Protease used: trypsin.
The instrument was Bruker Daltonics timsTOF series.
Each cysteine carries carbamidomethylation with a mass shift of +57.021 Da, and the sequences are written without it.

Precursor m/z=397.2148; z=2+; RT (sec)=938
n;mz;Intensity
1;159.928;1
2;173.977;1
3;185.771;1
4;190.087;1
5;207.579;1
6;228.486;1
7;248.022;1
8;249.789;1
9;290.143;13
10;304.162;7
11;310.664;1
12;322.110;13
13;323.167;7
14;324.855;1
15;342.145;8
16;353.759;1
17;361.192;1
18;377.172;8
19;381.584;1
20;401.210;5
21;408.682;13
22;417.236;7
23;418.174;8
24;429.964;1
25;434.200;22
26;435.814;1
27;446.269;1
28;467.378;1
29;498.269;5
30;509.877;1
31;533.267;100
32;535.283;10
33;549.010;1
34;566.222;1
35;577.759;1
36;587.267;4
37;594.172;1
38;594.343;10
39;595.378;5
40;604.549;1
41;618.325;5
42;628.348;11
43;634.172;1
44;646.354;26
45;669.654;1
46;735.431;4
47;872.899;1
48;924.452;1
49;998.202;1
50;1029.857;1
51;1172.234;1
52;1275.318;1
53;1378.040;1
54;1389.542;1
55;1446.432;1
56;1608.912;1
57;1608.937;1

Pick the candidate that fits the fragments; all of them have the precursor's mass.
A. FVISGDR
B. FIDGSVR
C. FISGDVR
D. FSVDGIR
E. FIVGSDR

Candidate E.

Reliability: 99%
Fragment annotation: y5 (533.27) | y6 (646.35) | y4 (434.20) | y2 (290.14) | y6-18 (628.35) | y3 (377.17)